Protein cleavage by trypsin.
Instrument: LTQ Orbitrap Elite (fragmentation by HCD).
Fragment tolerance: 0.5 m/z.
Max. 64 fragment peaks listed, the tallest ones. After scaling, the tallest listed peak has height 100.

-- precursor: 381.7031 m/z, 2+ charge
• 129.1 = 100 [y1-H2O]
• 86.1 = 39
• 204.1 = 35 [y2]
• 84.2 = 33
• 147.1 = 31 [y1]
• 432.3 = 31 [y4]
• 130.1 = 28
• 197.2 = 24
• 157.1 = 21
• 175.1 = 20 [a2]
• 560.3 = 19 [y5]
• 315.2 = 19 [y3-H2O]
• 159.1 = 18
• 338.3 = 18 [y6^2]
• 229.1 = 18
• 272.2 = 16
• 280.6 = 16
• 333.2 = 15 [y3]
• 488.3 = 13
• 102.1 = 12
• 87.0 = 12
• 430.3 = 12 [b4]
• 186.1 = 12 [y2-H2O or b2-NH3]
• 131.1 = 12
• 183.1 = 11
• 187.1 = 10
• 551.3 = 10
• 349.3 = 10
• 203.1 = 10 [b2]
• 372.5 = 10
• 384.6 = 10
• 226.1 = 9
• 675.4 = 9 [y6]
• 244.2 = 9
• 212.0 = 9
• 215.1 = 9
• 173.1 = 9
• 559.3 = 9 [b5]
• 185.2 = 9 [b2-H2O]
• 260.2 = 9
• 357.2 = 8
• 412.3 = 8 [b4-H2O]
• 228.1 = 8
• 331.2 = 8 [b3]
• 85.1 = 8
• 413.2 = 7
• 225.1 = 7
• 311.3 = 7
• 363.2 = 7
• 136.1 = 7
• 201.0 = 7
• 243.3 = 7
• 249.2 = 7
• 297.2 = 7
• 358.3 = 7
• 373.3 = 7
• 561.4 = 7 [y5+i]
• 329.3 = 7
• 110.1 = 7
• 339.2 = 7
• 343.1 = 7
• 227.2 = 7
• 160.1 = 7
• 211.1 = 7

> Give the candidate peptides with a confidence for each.
SDKVEGK
P(correct): 99%

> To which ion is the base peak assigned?
The ion y1-H2O gives the peak at m/z 129.1; it corresponds to the last residue (K), charge 1+ after loss of water.

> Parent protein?
Aconitate hydratase (Ccel_2176, B8I485, Ruminiclostridium cellulolyticum), residues 462 to 468.

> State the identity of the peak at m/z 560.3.
The peak at m/z 560.3 is assigned to y5, which represents the last 5 residues (KVEGK), charge 1+.

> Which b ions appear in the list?
b2, b3, b4 and b5.